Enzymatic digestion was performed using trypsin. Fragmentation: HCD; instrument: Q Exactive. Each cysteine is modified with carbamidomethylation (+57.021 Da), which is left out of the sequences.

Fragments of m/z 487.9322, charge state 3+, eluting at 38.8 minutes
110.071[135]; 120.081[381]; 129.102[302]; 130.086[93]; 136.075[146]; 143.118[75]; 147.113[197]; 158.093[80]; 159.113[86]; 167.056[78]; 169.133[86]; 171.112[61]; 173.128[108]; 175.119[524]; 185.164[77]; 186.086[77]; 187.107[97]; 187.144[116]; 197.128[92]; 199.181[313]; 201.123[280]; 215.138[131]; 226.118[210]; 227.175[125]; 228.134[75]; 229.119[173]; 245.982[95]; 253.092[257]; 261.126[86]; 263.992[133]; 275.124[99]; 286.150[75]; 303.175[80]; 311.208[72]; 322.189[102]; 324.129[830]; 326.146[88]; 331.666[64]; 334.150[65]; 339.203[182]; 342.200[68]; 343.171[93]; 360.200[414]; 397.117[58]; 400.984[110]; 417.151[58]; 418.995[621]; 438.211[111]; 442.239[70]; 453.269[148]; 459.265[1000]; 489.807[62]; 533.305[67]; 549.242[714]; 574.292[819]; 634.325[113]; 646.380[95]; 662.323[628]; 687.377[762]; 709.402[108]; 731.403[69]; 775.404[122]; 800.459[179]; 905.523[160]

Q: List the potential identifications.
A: DHAPQILLDVGQR
Confidence: almost certain, 99%
Could also be: none

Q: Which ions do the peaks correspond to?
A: 110.071 = imm(H), 158.093 = y1-NH3, 175.119 = y1, 186.086 = int(GQ), 199.181 = int(IL-CO), 201.123 = int(LD-CO), 226.118 = int(PQ), 227.175 = int(IL), 229.119 = int(LD), 253.092 = b2, 275.124 = b5++, 286.150 = y2-NH3, 303.175 = y2, 324.129 = b3, 331.666 = b6++, 339.203 = int(PQI), 342.200 = int(LLD), 343.171 = y3-NH3, 360.200 = y3, 442.239 = y4-NH3, 459.265 = y4, 549.242 = b5, 574.292 = y5, 634.325 = a6, 662.323 = b6, 687.377 = y6, 775.404 = b7, 800.459 = y7

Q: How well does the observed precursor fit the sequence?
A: Theoretical m/z 487.9318; mass error +0.8 ppm.